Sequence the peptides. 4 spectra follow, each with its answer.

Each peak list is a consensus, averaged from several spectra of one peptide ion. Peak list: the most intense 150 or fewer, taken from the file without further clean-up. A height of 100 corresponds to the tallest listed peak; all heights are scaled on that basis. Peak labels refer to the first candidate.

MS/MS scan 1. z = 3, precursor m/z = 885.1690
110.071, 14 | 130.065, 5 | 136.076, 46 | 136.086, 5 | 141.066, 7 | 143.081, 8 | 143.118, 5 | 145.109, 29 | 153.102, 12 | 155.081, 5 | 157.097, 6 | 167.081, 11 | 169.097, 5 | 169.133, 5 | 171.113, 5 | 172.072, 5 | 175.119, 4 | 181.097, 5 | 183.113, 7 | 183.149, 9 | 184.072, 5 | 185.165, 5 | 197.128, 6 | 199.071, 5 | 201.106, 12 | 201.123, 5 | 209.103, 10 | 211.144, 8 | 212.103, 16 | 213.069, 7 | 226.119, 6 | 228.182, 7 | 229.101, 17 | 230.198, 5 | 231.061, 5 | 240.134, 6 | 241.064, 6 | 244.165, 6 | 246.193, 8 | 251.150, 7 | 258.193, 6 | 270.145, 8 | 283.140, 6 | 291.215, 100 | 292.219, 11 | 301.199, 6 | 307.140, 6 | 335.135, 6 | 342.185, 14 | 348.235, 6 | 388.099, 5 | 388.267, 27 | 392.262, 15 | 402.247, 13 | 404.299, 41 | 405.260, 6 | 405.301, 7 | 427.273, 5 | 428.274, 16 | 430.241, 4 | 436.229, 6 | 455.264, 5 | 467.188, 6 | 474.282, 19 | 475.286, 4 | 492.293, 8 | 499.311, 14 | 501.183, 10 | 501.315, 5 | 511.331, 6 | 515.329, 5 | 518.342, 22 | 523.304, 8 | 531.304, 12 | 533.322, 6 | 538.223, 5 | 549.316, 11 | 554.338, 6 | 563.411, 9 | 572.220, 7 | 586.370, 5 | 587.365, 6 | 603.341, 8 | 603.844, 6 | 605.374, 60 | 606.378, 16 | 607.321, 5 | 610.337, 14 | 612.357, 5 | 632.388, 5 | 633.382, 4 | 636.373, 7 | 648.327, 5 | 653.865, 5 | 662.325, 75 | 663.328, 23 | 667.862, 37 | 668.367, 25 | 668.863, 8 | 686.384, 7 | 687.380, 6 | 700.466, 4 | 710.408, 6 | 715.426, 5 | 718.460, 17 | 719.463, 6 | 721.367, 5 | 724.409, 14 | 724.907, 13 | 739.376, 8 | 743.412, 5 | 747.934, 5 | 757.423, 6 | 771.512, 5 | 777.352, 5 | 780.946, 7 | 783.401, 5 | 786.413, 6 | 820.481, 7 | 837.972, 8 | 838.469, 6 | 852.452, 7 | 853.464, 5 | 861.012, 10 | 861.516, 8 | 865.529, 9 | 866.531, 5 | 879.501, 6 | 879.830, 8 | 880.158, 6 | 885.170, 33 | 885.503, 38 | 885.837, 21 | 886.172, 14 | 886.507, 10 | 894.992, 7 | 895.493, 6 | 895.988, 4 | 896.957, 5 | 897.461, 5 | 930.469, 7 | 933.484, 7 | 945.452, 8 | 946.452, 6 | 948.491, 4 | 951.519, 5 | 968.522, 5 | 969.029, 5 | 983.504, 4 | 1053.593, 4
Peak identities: y_1 +K[iTRAQ4plex] = 291.22; y_2 +I = 404.30; y_3 +N = 518.34; y_4 +S = 605.37; y_5 +I = 718.46; y_6 +F = 865.53; y_12^2+ = 861.01; b_1 +[iTRAQ4plex]-I = 258.19; b_2 +F = 405.26; b_3 +S = 492.29; b_4 +G = 549.32; b_8 = 933.48; b_9^2+ +K[iTRAQ4plex] = 603.34; b_10^2+ +E = 667.86; b_11^2+ +I = 724.41; b_12^2+ +I = 780.95; b_13^2+ +N = 837.97; b_14^2+ +N = 894.99; b_15^2+ +F = 968.52; y_3-NH3 = 501.32; y_4-H2O = 587.37; b_3-H2O = 474.28; b_4-H2O = 531.30; a_1 = 230.20; precursor-NH3^3+ = 879.50; precursor^3+ = 885.17; int. GPA = 226.12; int. PAT = 270.15; int. IINN = 455.26; int. K[iTRAQ4plex]EI = 515.33; int. PATDK[iTRAQ4plex]E = 786.41; whole tag = 145.11; y_1 M+1 = 292.22; y_2 M+1 = 405.30; b_3-H2O M+1 = 475.29; b_9^2+ M+1 = 603.84; y_4 M+1 = 606.38; b_10^2+ M+1 = 668.37; b_10^2+ M+2 = 668.86; y_5 M+1 = 719.46; b_11^2+ M+1 = 724.91; b_13^2+ M+1 = 838.47; y_12^2+ M+1 = 861.52; y_6 M+1 = 866.53; precursor-NH3^3+ M+1 = 879.83; precursor-NH3^3+ M+2 = 880.16; precursor^3+ M+1 = 885.50; precursor^3+ M+2 = 885.84; precursor^3+ M+3 = 886.17; b_14^2+ M+1 = 895.49; b_14^2+ M+2 = 895.99; b_15^2+ M+1 = 969.03
Putative peptide: [iTRAQ4plex]-IFSGPATDK[iTRAQ4plex]EIINNFISNIK[iTRAQ4plex], probability 0.99
Calculated mass: 2652.4852 Da
Explained intensity: 48%

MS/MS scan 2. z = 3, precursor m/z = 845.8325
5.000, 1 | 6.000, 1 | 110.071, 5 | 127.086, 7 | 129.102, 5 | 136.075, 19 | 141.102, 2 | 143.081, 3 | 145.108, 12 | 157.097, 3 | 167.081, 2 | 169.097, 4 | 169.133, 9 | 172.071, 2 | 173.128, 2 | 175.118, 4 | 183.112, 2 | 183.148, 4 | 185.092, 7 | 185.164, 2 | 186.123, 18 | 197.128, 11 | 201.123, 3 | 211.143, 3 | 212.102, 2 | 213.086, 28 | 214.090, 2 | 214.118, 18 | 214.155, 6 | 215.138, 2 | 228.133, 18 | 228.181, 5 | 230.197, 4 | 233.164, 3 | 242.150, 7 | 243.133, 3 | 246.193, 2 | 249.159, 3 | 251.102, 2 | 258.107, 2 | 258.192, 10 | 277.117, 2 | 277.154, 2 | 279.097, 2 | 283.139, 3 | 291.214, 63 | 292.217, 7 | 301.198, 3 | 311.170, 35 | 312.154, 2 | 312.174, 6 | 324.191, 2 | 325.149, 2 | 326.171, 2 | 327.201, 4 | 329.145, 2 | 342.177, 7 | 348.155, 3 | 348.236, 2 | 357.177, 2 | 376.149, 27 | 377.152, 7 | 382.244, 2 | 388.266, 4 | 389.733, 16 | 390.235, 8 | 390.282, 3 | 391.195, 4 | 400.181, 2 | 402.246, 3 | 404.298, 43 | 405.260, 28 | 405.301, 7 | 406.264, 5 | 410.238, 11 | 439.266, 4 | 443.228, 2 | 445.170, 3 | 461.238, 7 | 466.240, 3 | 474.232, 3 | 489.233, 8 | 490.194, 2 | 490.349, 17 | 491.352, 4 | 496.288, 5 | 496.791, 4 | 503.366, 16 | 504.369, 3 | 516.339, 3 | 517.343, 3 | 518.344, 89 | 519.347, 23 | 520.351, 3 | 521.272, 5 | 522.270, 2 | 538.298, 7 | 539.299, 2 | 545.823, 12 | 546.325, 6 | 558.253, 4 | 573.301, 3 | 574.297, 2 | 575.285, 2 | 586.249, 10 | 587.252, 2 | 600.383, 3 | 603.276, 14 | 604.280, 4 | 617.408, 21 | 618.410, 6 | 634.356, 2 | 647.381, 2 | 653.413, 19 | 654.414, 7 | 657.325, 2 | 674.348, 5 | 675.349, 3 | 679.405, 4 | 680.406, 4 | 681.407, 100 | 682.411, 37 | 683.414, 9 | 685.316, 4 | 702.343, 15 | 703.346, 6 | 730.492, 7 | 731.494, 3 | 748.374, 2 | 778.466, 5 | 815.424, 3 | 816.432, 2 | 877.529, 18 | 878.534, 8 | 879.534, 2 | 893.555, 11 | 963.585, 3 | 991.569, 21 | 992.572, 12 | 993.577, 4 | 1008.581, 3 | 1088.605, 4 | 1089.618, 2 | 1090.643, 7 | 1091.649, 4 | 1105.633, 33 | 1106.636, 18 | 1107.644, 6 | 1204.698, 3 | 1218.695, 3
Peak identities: y_1 +K[iTRAQ4plex] = 291.21; y_2 +I = 404.30; y_3 +V = 503.37; y_4 +N = 617.41; y_5 +L = 730.49; y_6 +Y = 893.56; y_7 +D = 1008.58; y_8 +P = 1105.63; y_9 +V = 1204.70; b_1 +[iTRAQ4plex]-I = 258.19; b_2 +F = 405.26; b_3 +L = 518.34; b_4 +Y = 681.41; b_5 +P = 778.47; b_6 +V = 877.53; b_7 +N = 991.57; b_8 +V = 1090.64; b_9 +Q = 1218.70; y_4-NH3 = 600.38; y_8-NH3 = 1088.61; a_1 = 230.20; a_3 = 490.35; a_4 = 653.41; a_7 = 963.59; int. PV-CO = 169.13; int. PD-CO = 185.09; int. VN-CO = 186.12; int. PV = 197.13; int. PD = 213.09; int. VN = 214.12; int. QL-CO = 214.16; int. VQ = 228.13; int. QL = 242.15; int. LY-CO = 249.16; int. DY-CO = 251.10; int. LY = 277.15; int. DY = 279.10; int. PVN = 311.17; int. VPD = 312.15; int. LNV = 327.20; int. NVQ = 342.18; int. PDY = 376.15; int. YLN = 391.20; int. PVNV = 410.24; int. YPVN = 474.23; int. PDYL = 489.23; int. FLYP = 521.27; int. PVNVQ = 538.30; int. PDYLN = 603.28; int. PDYLNV = 702.34; immonium Y = 136.08; whole tag = 145.11; int. PD M+1 = 214.09; y_1 M+1 = 292.22; int. PVN M+1 = 312.17; int. PDY M+1 = 377.15; y_2 M+1 = 405.30; b_2 M+1 = 406.26; a_3 M+1 = 491.35; y_3 M+1 = 504.37; b_3 M+1 = 519.35; b_3 M+2 = 520.35; int. FLYP M+1 = 522.27; int. PVNVQ M+1 = 539.30; int. PDYLN M+1 = 604.28; y_4 M+1 = 618.41; a_4 M+1 = 654.41; b_4 M+1 = 682.41; b_4 M+2 = 683.41; int. PDYLNV M+1 = 703.35; y_5 M+1 = 731.49; b_6 M+1 = 878.53; b_6 M+2 = 879.53; b_7 M+1 = 992.57; b_7 M+2 = 993.58; y_8-NH3 M+1 = 1089.62; b_8 M+1 = 1091.65; y_8 M+1 = 1106.64; y_8 M+2 = 1107.64
Putative peptide: [iTRAQ4plex]-IFLYPVNVQLVPDYLNVIK[iTRAQ4plex], probability 0.99
Calculated mass: 2534.4756 Da
Explained intensity: 81%

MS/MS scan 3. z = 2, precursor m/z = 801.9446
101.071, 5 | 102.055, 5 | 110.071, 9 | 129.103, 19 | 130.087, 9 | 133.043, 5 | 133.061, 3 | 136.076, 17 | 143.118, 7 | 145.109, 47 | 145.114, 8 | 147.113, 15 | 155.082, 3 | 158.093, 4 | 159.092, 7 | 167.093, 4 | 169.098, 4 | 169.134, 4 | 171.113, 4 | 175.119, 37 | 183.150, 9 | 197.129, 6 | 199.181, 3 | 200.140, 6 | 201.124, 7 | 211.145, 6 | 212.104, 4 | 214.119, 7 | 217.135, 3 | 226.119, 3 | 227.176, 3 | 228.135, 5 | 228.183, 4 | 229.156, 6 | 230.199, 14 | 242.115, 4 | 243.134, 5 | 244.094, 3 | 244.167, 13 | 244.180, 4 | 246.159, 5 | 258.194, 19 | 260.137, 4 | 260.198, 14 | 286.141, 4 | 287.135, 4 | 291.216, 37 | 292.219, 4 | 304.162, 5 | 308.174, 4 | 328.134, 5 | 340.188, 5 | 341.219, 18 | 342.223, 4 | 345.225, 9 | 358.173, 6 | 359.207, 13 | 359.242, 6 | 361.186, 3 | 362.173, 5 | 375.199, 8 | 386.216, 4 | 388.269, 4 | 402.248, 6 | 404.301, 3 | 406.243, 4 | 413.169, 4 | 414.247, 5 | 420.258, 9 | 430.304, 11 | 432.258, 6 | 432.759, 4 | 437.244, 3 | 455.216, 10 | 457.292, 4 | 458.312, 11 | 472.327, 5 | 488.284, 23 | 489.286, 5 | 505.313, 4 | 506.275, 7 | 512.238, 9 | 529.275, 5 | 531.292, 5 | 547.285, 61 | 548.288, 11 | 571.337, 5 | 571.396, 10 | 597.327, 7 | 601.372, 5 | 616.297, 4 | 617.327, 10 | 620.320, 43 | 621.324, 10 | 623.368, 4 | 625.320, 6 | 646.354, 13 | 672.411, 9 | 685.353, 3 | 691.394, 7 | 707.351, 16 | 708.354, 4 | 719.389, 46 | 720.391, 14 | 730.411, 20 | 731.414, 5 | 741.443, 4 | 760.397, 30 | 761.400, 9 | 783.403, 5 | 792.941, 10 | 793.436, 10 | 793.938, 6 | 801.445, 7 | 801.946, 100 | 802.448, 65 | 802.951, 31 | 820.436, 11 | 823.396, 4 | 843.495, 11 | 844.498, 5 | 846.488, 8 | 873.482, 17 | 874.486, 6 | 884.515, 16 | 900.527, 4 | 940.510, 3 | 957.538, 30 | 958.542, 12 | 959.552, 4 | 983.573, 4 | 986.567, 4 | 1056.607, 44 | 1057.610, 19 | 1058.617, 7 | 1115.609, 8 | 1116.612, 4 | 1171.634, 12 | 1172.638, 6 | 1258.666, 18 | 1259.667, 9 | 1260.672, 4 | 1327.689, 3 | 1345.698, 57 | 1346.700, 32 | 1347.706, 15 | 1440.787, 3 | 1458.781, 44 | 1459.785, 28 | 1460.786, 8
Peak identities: y_1 +R = 175.12; y_2 +E = 304.16; y_3 +A = 375.20; y_4 +L = 488.28; y_5 +E = 617.33; y_6 +L = 730.41; y_7 +I = 843.50; y_8 +N = 957.54; y_9 +V = 1056.61; y_10 +D = 1171.63; y_11 +S = 1258.67; y_12 +S = 1345.70; b_1 +[iTRAQ4plex]-L = 258.19; b_2 +S = 345.23; b_3 +S = 432.26; b_4 +D = 547.29; b_5 +V = 646.35; b_6 +N = 760.40; b_7 +I = 873.48; b_8 +L = 986.57; b_9 +E = 1115.61; y_1-NH3 = 158.09; y_2-NH3 = 287.14; y_3-NH3 = 358.17; y_8-NH3 = 940.51; y_12-H2O = 1327.69; b_3-H2O = 414.25; b_4-H2O = 529.28; a_1 = 230.20; precursor-H2O^2+ = 792.94; precursor^2+ = 801.95; int. IL-CO = 199.18; int. NI-CO = 200.14; int. VN = 214.12; int. IL = 227.18; int. NI = 228.14; int. LE = 243.13; int. NIL = 341.22; immonium E = 102.06; whole tag = 145.11; int. NIL M+1 = 342.22; y_4 M+1 = 489.29; b_4 M+1 = 548.29; y_6 M+1 = 731.41; b_6 M+1 = 761.40; precursor-H2O^2+ M+1 = 793.44; precursor-H2O^2+ M+2 = 793.94; precursor^2+ M+1 = 802.45; precursor^2+ M+2 = 802.95; y_7 M+1 = 844.50; b_7 M+1 = 874.49; y_8 M+1 = 958.54; y_8 M+2 = 959.55; y_9 M+1 = 1057.61; y_9 M+2 = 1058.62; b_9 M+1 = 1116.61; y_10 M+1 = 1172.64; y_11 M+1 = 1259.67; y_11 M+2 = 1260.67; y_12 M+1 = 1346.70; y_12 M+2 = 1347.71
Putative peptide: [iTRAQ4plex]-LSSDVNILELAER, probability 0.99
Calculated mass: 1601.8746 Da
Explained intensity: 56%

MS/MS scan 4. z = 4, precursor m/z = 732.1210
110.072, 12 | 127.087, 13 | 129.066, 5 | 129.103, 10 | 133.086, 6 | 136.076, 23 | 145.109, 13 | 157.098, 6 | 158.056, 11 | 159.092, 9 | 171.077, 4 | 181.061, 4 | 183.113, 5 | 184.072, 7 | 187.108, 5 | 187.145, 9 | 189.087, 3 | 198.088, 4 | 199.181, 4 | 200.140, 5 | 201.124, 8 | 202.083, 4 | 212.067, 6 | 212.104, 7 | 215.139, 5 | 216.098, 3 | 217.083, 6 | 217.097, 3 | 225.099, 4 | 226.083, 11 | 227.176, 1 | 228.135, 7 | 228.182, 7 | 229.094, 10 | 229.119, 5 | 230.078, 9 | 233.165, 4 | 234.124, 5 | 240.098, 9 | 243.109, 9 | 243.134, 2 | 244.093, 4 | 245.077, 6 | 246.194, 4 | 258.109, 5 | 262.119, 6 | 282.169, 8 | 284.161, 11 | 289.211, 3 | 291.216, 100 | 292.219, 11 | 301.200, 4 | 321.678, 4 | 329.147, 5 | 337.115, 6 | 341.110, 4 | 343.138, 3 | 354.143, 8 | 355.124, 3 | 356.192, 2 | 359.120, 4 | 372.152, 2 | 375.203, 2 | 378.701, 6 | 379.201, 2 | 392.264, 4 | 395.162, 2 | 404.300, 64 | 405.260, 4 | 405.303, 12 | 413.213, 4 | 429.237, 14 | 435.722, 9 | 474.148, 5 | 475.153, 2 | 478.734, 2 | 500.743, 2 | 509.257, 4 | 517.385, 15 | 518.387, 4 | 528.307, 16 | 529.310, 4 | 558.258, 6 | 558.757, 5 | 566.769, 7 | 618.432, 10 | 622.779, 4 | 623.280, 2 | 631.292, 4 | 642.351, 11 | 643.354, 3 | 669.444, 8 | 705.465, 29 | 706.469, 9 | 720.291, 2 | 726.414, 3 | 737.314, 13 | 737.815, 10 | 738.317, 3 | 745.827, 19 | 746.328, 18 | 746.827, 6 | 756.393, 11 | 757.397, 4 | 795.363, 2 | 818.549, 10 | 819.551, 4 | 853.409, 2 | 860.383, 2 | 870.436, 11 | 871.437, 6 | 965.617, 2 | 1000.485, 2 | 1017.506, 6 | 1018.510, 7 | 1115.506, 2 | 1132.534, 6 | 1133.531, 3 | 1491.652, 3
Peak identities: y_1 +K[iTRAQ4plex] = 291.22; y_2 +I = 404.30; y_3 +L = 517.39; y_4 +T = 618.43; y_5 +S = 705.47; y_6 +L = 818.55; y_7 +F = 965.62; b_1 +[iTRAQ4plex]-H = 282.17; b_2 +F = 429.24; b_3 +V = 528.31; b_4 +N = 642.35; b_4^2+ = 321.68; b_5 +N = 756.39; b_5^2+ = 378.70; b_6 +N = 870.44; b_6^2+ = 435.72; b_7 +F = 1017.51; b_7^2+ = 509.26; b_8 +D = 1132.53; b_8^2+ = 566.77; b_9^2+ +E = 631.29; b_11^2+ +ND = 745.83; b_12^2+ +V = 795.36; b_6-NH3 = 853.41; b_7-NH3 = 1000.49; b_7-NH3^2+ = 500.74; b_8-NH3 = 1115.51; b_8-NH3^2+ = 558.26; b_9-NH3^2+ = 622.78; b_11-NH3^2+ = 737.31; int. ST-H2O = 171.08; int. LS-H2O = 183.11; int. TL-CO = 187.15; int. ST = 189.09; int. LI-CO = 199.18; int. LS = 201.12; int. ND-CO = 202.08; int. TL = 215.14; int. EN-CO = 216.10; int. DE-CO = 217.08; int. EN-H2O = 226.08; int. LI = 227.18; int. NN = 229.09; int. VE = 229.12; int. ND = 230.08; int. NF-CO = 234.12; int. EQ-H2O = 240.10; int. QN = 243.11; int. EN = 244.09; int. DE = 245.08; int. EQ = 258.11; int. NF = 262.12; int. NDV = 329.15; int. DEN-H2O = 341.11; int. NNN = 343.14; int. EQN-H2O = 354.14; int. DEN = 359.12; int. EQN = 372.15; int. NFL = 375.20; int. DEND = 474.15; immonium H = 110.07; whole tag = 145.11; y_1 M+1 = 292.22; b_5^2+ M+1 = 379.20; y_2 M+1 = 405.30; int. DEND M+1 = 475.15; y_3 M+1 = 518.39; b_3 M+1 = 529.31; b_8-NH3^2+ M+1 = 558.76; b_9-NH3^2+ M+1 = 623.28; b_4 M+1 = 643.35; y_5 M+1 = 706.47; b_11-NH3^2+ M+1 = 737.82; b_11-NH3^2+ M+2 = 738.32; b_11^2+ M+1 = 746.33; b_11^2+ M+2 = 746.83; b_5 M+1 = 757.40; y_6 M+1 = 819.55; b_6 M+1 = 871.44; b_7 M+1 = 1018.51; b_8 M+1 = 1133.53
Putative peptide: [iTRAQ4plex]-HFVNNNFDENDVEQNFLSTLIK[iTRAQ4plex], probability 0.99
Calculated mass: 2924.4548 Da
Explained intensity: 77%

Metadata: The material is from Plasmodium falciparum. Precursors were fragmented using HCD.